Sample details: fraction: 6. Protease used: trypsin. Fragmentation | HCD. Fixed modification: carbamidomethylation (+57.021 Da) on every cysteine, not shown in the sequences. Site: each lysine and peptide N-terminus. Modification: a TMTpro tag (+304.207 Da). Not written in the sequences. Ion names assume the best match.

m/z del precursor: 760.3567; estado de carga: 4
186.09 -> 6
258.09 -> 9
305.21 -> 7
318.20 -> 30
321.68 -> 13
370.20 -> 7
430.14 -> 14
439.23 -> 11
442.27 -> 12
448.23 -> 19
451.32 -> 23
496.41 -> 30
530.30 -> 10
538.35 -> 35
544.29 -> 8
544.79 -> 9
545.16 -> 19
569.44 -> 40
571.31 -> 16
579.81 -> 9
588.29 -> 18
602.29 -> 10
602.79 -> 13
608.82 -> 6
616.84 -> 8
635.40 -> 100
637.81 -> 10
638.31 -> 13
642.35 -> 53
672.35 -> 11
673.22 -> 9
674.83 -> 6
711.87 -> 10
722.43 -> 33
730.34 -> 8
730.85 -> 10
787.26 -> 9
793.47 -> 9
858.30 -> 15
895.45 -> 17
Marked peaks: GQ internal at 186.09 | PC internal at 258.09 | tag ion at 305.21 | y3^2+ at 318.20 | b3^2+ at 321.68 | b4^2+ at 370.20 | PCGD internal at 430.14 | b1 at 442.27 | b6-H3PO4^2+ at 448.23 | y1 at 451.32 | y2 at 538.35 | PCGDD internal at 545.16 | b2 at 571.31 | b8^2+ at 602.29 | b8^2+ M+1 at 602.79 | y3 at 635.40 | b9^2+ at 637.81 | b9^2+ M+1 at 638.31 | b3 at 642.35 | PCGDDQ internal at 673.22 | y4 at 722.43 | b11^2+ at 730.34 | b11^2+ M+1 at 730.85 | y5 at 793.47 | b6-H3PO4 at 895.45
Peptide candidates:
1. HEAPSS[Phospho]PLAGQPCGDDQNASPSK 0.80
2. HEAPS[Phospho]SPLAGQPCGDDQNASPSK 0.15
The fragments leave the site open.